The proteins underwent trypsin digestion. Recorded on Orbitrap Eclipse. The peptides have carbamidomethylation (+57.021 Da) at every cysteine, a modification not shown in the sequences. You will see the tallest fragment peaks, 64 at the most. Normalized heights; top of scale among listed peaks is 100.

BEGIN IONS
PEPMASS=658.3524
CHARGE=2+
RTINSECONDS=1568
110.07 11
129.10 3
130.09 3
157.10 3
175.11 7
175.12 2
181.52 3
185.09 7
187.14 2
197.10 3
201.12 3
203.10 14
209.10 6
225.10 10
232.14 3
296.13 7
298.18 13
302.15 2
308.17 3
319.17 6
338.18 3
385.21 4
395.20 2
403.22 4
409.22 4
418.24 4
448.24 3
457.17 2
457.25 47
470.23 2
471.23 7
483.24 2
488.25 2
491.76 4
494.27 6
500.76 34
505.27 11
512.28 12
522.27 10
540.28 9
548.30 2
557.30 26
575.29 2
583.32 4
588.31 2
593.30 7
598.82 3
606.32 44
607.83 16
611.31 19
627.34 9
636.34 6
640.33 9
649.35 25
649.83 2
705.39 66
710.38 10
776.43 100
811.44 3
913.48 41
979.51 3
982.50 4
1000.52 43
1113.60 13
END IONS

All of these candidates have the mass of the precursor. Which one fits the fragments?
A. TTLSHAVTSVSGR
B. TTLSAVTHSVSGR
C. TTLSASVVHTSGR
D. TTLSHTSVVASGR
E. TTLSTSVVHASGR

A, which is TTLSHAVTSVSGR. Counting the matched b and y ions gives 21 for A, 15 for B, 12 for C, 14 for D and 12 for E.

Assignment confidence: high, 99%
Peak labels:
mz,ion
110.07,imm(H)
175.11,a2
175.12,y1
185.09,b2-H2O
197.10,SH-CO internal
201.12,LS internal
203.10,b2
209.10,HA internal
225.10,SH internal
232.14,y2
296.13,SHA internal
298.18,b3-H2O
302.15,y3-NH3
308.17,HAV internal
319.17,y3
338.18,LSH internal
385.21,b4-H2O
403.22,b4
409.22,LSHA internal
418.24,y4
448.24,y9-H2O 2+
457.25,y9 2+
488.25,y5-NH3
491.76,y10-H2O 2+
500.76,y10 2+
505.27,y5
512.28,a5
522.27,b5-H2O
540.28,b5
548.30,y11-H2O 2+
557.30,y11 2+
583.32,a6
588.31,y6-H2O
593.30,b6-H2O
598.82,y12-H2O 2+
606.32,y6
607.83,y12 2+
611.31,b6
649.35,p-H2O 2+
705.39,y7
710.38,b7
776.43,y8
811.44,b8
913.48,y9
982.50,y10-H2O
1000.52,y10
1113.60,y11